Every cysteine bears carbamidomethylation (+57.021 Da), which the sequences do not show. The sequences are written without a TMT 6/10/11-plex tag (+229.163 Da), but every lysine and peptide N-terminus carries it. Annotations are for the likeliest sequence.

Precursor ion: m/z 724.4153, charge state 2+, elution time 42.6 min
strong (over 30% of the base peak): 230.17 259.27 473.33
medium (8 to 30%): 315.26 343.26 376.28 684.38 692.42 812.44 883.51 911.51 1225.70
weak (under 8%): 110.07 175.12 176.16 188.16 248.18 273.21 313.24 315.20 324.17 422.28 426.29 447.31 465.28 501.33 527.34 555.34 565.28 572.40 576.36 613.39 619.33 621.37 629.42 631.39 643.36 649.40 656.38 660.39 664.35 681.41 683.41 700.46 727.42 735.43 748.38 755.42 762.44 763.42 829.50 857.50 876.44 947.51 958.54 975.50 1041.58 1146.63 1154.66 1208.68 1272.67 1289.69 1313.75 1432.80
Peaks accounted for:
376.28 → y_1+ +K
473.33 → y_2+ +P
572.40 → y_3+ +V
629.42 → y_4+ +G
700.46 → y_5+ +A
829.50 → y_6+ +E
958.54 → y_7+ +E
343.26 → b_1+ +L
619.33 → b_3+ +M[Oxidation]E
748.38 → b_4+ +E
876.44 → b_6+ +AG
975.50 → b_7+ +V
1041.58 → y_8-CH4SO+
426.29 → b_2-CH4SO+
555.34 → b_3-CH4SO+
684.38 → b_4-CH4SO+
755.42 → b_5-CH4SO+
812.44 → b_6-CH4SO+
911.51 → b_7-CH4SO+
315.26 → a_1+
947.51 → a_7+
692.42 → parent-CH4SO++
230.17 → whole tag
Candidate: LM[Oxidation]EEAGVPK
Match probability: 99%
Calculated monoisotopic mass: 1446.8158 Da; Backbone bonds with an ion: 8 of 8; Protein: Betaine aldehyde dehydrogenase (gbsA, P71016); Taxon: Bacillus subtilis

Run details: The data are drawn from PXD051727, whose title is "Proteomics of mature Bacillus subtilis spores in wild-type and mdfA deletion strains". The sample under study is from Bacillus subtilis PY79. The digesting enzyme was trypsin. Spectra were acquired on Orbitrap Fusion.